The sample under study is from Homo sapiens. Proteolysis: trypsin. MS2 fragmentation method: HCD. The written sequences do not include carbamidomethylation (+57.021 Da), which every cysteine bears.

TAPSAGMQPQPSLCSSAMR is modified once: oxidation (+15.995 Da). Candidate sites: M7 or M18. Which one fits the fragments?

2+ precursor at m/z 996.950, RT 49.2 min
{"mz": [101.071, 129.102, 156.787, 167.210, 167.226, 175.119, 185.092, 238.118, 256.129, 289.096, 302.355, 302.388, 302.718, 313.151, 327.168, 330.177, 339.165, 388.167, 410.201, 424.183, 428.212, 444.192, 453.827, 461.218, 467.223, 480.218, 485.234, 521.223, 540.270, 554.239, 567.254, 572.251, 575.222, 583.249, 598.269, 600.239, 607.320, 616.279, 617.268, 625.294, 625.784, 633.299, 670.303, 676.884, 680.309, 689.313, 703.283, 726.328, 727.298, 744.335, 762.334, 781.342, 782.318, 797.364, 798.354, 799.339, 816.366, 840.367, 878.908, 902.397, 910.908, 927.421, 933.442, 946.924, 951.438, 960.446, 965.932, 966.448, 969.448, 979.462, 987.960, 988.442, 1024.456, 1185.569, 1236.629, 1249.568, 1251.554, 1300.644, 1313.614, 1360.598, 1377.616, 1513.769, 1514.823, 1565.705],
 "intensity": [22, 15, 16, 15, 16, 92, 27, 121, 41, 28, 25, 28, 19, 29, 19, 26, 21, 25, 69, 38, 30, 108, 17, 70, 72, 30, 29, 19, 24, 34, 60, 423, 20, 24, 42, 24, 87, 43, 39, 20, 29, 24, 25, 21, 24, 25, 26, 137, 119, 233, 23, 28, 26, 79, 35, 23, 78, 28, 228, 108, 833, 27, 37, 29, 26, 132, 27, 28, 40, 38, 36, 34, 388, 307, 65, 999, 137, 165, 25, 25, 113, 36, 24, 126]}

The modification is assigned to M18: TAPSAGMQPQPSLCSSAM[+15.9949]R. A modification at M18 accounts for b8 at 744.335, y9 at 1024.456 and y11 at 1249.568, whereas one at M7 does not.

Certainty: 99%
Labelled peaks:
y1: 175.119
y4: 480.218
y5: 567.254
y6: 727.298
y7: 840.367
y9: 1024.456
y11: 1249.568
y11++: 625.294
y12: 1377.616
y12++: 689.313
y14: 1565.705
y17++: 910.908
b5: 428.212
b6: 485.234
b7: 616.279
b8: 744.335
b10: 969.448
y11-CH4SO: 1185.569
y12-NH3: 1360.598
y12-H2O++: 680.309
y17-CH4SO++: 878.908
y17-NH3++: 902.397
b4-H2O: 339.165
b5-H2O: 410.201
b6-H2O: 467.223
b7-H2O: 598.269
b8-H2O: 726.328
b10-H2O: 951.438
precursor-H2O++: 987.960
precursor-NH3++: 988.442
int(PS): 185.092
int(APS-H2O): 238.118
int(APS): 256.129
int(QPS): 313.151
int(APSA): 327.168
int(AGMQ): 388.167
int(PSAGM): 444.192
int(PSAGMQ): 572.251
Q immonium: 101.071